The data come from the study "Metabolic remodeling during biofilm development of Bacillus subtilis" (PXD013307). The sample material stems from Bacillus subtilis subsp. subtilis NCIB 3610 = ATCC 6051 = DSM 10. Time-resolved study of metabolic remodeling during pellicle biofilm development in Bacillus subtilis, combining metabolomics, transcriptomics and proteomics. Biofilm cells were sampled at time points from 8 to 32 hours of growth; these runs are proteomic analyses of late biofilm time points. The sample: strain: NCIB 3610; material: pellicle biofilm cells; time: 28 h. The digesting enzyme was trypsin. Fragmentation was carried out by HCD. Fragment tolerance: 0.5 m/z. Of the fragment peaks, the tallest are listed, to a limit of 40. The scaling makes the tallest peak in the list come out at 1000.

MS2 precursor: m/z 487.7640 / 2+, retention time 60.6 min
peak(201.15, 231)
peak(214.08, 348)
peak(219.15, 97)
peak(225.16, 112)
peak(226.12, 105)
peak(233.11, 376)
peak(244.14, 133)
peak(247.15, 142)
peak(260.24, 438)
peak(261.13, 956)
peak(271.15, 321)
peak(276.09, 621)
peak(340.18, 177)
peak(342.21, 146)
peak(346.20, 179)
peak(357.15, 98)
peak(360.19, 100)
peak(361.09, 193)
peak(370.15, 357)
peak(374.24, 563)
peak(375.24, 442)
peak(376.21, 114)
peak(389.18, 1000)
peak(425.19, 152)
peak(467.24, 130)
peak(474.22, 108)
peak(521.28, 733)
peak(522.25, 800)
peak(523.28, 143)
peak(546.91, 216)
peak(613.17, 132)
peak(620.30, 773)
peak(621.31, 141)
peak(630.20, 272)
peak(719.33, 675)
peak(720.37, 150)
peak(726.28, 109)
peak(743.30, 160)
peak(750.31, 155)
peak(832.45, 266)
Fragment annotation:
mz,ion
260.24,y2 +IK
375.24,y3 +D
522.25,y4 +F
750.31,y6 +DI
225.16,b2 +[Gln->pyro-Glu]-QI
340.18,b3 +D
376.21,y3+i
523.28,y4+i
Candidate: [Gln->pyro-Glu]-QIDIFDIK 0.90
Molecular formula: C46H71N9O14 | Error: +1.4 ppm | Explained intensity: 19% | Neutral mass: 973.513 Da | Order not fixed by the main ion series: Q1-I2, I7-K8